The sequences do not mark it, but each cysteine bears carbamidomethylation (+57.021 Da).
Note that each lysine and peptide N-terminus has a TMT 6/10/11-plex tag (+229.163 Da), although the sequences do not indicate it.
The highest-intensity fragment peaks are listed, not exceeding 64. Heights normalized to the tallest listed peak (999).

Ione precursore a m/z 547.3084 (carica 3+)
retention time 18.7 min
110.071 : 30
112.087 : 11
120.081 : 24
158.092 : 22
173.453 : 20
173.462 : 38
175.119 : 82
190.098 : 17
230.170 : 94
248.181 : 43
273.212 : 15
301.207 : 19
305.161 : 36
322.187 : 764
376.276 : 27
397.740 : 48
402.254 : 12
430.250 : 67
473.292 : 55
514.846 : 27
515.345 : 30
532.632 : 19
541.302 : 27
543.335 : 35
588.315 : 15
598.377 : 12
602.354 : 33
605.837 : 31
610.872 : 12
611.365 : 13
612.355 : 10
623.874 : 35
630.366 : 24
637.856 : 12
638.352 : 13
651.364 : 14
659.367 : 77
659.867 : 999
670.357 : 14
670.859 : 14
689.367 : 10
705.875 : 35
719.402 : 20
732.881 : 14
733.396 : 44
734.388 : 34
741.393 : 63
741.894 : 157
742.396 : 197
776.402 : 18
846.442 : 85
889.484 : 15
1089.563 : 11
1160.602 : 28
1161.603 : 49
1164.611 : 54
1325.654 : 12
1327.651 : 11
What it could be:
#1 AELSTDKDFR: 0.99
Formula: C66[13C]8H120N16[15N]2O23; Precursor mass error: +3.1 ppm; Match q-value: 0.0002; Source protein: Ciliary microtubule-associated protein 3 (CIMAP3, Q8TCI5); Residues: 168-177; Species: Homo sapiens; Measured neutral mass: 1638.903 Da
Assigned peaks: 112.087 is imm. R-NH3 | 120.081 is imm. F | 158.092 is y1-NH3 | 175.119 is y1 | 230.170 is whole tag | 273.212 is a1 | 301.207 is b1 | 305.161 is y2-NH3 | 322.187 is y2 | 397.740 is y4++ | 402.254 is a2 | 430.250 is b2 | 473.292 is internal DK | 515.345 is a3 | 541.302 is prec-H2O+++ | 543.335 is b3 | 588.315 is internal DKD | 602.354 is b7++ | 605.837 is y8++ | 612.355 is b4-H2O | 630.366 is b4 | 659.867 is b8++ | 670.357 is y9++ | 670.859 is y9++ iso1 | 689.367 is internal TDKD | 733.396 is b9++ | 846.442 is b6

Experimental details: Organism(s): Homo sapiens. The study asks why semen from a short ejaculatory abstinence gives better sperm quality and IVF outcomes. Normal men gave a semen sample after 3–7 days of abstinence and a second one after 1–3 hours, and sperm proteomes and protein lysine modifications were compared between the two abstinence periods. Recorded for this sample: material: sperm from semen; clinical group: normal. Proteolysis: trypsin. MS2 spectra: HCD, acquired on Orbitrap Fusion.